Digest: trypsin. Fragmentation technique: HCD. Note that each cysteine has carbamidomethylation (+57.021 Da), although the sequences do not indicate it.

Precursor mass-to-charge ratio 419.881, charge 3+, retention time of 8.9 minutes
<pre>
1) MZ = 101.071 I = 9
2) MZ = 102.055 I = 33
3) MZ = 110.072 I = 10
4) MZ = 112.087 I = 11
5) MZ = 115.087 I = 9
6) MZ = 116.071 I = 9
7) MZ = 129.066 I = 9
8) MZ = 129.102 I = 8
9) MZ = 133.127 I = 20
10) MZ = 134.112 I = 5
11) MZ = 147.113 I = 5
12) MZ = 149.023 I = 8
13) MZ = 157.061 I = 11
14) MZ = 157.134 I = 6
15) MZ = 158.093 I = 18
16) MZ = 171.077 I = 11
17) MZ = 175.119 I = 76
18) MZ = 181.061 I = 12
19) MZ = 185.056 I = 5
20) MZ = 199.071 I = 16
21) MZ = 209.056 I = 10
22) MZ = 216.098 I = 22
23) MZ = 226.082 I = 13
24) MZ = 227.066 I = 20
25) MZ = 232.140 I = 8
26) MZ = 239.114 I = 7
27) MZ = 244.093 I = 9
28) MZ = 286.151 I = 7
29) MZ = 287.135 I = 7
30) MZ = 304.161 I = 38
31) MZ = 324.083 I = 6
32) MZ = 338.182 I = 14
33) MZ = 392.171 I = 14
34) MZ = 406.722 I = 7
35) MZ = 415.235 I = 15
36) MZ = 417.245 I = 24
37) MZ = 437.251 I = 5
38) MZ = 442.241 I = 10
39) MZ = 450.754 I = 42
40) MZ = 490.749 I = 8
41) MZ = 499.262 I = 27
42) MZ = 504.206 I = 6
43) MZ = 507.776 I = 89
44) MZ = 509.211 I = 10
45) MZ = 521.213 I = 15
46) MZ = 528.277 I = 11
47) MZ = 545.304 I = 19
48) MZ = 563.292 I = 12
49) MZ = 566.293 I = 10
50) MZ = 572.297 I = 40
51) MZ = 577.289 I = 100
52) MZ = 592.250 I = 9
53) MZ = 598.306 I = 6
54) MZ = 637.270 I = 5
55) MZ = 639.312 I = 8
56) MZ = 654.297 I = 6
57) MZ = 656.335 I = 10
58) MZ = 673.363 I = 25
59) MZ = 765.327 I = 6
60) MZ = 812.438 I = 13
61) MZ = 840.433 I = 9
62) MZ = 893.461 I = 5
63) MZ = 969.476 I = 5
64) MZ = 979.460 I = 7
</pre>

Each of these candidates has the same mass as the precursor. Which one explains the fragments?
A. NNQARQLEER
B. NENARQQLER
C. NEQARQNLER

The answer is B, NENARQQLER. Matched b and y ions by option: 3 for A, 10 for B and 6 for C.

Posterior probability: 99%
Peaks accounted for:
| m/z | ion |
|---|---|
| 175.12 | y1 |
| 304.16 | y2 |
| 417.25 | y3 |
| 545.30 | y4 |
| 673.36 | y5 |
| 415.24 | y6 2+ |
| 450.75 | y7 2+ |
| 507.78 | y8 2+ |
| 572.30 | y9 2+ |
| 244.09 | b2 |
| 158.09 | y1-NH3 |
| 286.15 | y2-H2O |
| 287.14 | y2-NH3 |
| 528.28 | y4-NH3 |
| 656.34 | y5-NH3 |
| 812.44 | y6-NH3 |
| 406.72 | y6-NH3 2+ |
| 442.24 | y7-NH3 2+ |
| 499.26 | y8-NH3 2+ |
| 563.29 | y9-H2O 2+ |
| 226.08 | b2-H2O |
| 227.07 | b2-NH3 |
| 216.10 | a2 |
| 101.07 | immonium Q |
| 102.06 | immonium E |
| 112.09 | immonium R-NH3 |